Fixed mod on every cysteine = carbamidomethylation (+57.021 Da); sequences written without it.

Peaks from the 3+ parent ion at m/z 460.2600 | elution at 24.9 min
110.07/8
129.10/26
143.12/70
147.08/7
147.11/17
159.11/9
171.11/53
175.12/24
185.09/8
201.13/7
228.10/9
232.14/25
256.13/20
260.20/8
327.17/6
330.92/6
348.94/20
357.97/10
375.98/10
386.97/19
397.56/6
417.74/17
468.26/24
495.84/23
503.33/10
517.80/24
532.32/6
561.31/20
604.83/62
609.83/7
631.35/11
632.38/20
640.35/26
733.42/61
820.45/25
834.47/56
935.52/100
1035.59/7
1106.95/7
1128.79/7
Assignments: 175.12 y1 +R; 503.33 y4 +SIK; 632.38 y5 +E; 733.42 y6 +T; 834.47 y7 +T; 417.74 y7^2+; 935.52 y8 +T; 468.26 y8^2+; 517.80 y9^2+ +V; 561.31 y10^2+ +S; 604.83 y11^2+ +S; 640.35 y12^2+ +A; 171.11 b2 +VA; 631.35 y12-18^2+; 327.17 b4-18; 143.12 a2; 201.13 internal-VT
Peptide matches:
* VASSVTTTESIKR (very strong)
PTMs: none
Mass error: +8.6 ppm
Matched intensity: 67%
Backbone bonds with an ion: 10 of 12
Protein's organism: Homo sapiens

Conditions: Sample species: Homo sapiens. Fragmentation used: HCD.